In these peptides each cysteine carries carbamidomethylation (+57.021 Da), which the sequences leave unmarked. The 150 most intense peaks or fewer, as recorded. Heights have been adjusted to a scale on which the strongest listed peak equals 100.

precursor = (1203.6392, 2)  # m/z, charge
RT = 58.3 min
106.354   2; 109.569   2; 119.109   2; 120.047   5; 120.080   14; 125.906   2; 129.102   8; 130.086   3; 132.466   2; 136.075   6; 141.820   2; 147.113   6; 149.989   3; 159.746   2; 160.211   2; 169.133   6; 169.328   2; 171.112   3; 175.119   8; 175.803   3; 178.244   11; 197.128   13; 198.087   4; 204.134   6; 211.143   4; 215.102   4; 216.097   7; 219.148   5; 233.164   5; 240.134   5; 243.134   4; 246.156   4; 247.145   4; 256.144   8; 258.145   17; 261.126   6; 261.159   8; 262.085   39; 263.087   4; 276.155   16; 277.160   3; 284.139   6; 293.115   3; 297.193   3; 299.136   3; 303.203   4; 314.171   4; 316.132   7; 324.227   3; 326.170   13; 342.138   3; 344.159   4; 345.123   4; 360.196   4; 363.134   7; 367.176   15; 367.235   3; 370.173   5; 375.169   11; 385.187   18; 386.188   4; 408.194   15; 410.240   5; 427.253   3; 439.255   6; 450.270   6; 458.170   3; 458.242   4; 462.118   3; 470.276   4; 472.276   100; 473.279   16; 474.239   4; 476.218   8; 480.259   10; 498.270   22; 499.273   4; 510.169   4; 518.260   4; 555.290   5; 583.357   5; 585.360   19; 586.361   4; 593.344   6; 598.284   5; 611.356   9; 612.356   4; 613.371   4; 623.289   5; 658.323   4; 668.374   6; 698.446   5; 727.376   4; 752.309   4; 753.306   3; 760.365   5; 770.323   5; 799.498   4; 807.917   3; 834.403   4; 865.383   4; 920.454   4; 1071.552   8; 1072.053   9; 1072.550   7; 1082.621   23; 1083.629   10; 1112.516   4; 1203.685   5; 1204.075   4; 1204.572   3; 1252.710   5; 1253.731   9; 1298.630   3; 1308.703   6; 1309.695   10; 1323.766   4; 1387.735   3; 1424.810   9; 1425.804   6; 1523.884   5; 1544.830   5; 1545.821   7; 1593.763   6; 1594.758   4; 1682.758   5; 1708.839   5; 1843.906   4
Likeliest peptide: FIM(ox)NTM(ox)LVTAGLPWTIIPVEK [near certain, 99%]
Modifications: oxidation on M3 and oxidation on M6
Monoisotopic mass: 2405.2739 Da
Explained intensity: 51%
Bond coverage: 14 of 20
Precursor neutral mass: 2405.264 Da
Stretches of unproven order: F1-I2, N4-T5, A10-L12, P13-W14, P18-V19
Peak labels:
immonium F	120.080
y1-H2O	129.102
y1-NH3	130.086
y1	147.113
a2	233.164
y2-H2O	258.145
b2	261.159
y2	276.155
y2 13C	277.160
internal IIP	324.227
internal PVE	326.170
internal M(ox)NT-H2O	345.123
internal M(ox)LV	360.196
internal M(ox)NT	363.134
internal PWT-H2O	367.176
internal PWT	385.187
internal PWT 13C	386.188
b3	408.194
internal IPVE	439.255
b4-CH4SO	458.242
y4	472.276
y4 13C	473.279
internal IM(ox)NT	476.218
internal LPWT	498.270
internal LPWT 13C	499.273
internal M(ox)NTM(ox)	510.169
y5	585.360
y5 13C	586.361
internal PWTII	611.356
internal PWTII 13C	612.356
b5	623.289
y6	698.446
b6-H2O	752.309
b6-H2O 13C	753.306
b6	770.323
y7	799.498
b7-H2O	865.383
y9	1082.621
y9 13C	1083.629
y12	1323.766
y13	1424.810
y13 13C	1425.804
y14	1523.884
b15	1708.839
Likely co-fragmented peptide: GGM(ox)IVDVFGIEAFLPGSQIDVHPIRDYDVFVGK (3+, m/z 1202.95): y2 204.134, b3 262.085, y3 303.203, b4 375.169, y4 450.270, b5 474.239, y13 1544.830

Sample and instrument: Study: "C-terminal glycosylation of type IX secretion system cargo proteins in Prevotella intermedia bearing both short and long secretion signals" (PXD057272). The analysed material came from Prevotella intermedia ATCC 25611 = DSM 20706. Experimental condition: strain: ATCC 25611; medium: brain-heart infusion and tryptic soy broth with hemin, vitamin K and cysteine; time: 24 h growth. For digestion, trypsin was used. Tandem mass spectra were obtained on Orbitrap Fusion Lumos.